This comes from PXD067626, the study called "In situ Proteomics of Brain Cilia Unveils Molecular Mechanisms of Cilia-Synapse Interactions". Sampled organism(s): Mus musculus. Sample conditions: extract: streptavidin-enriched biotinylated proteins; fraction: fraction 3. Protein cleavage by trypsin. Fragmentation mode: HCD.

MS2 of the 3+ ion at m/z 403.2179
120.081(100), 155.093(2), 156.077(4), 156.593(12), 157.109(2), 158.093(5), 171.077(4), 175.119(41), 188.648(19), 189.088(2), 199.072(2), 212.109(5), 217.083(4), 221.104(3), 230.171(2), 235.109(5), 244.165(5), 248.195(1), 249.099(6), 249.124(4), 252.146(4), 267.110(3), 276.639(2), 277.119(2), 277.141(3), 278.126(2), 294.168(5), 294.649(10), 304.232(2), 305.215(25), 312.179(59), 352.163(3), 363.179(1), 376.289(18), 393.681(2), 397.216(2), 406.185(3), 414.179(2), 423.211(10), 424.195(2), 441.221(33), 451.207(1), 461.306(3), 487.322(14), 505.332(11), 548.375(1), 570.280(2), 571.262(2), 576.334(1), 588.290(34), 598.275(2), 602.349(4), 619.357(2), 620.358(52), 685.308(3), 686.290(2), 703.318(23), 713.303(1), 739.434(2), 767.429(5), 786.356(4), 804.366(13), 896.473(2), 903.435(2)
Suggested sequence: [TMTpro]-VTDFEHR - near certain, 99%
Mods: a TMTpro tag on the N-terminus
Formula: C47[13C]7H83N13[15N]2O16
Precursor error: +0.1 ppm
Matched intensity: 88%
Bonds covered: 6 of 6
From protein: ATP-dependent 6-phosphofructokinase, platelet type (Pfkp, Q9WUA3)
Location: 737-743
Species: Mus musculus
Peak labels: 120.081 imm(F), 312.179 y2, 620.358 b3, 175.119 y1, 588.290 y4, 441.221 y3, 305.215 whole tag, 703.318 y5, 376.289 a1, 487.322 b2-H2O, 804.366 y6, 156.593 y2 2+, 505.332 b2, 294.649 y4 2+, 423.211 y3-H2O, 249.099 internal EH-H2O, 212.109 y3-H2O 2+, 235.109 y5 3+, 294.168 y2-H2O, 767.429 b4, 158.093 y1-NH3, 249.124 internal FE-CO, 217.083 internal TD, 602.349 b3-H2O, 786.356 y6-H2O, 267.110 internal EH, 352.163 y5 2+, 685.308 y5-H2O, 157.109 y1-H2O, 189.088 internal TD-CO, 397.216 precursor-H2O 3+, 570.280 y4-H2O, 739.434 a4, 424.195 y3-NH3, 571.262 y4-NH3, 686.290 y5-NH3, 896.473 b5, 199.072 internal TD-H2O, 393.681 y6-H2O 2+, 277.119 internal FE, 414.179 internal FEH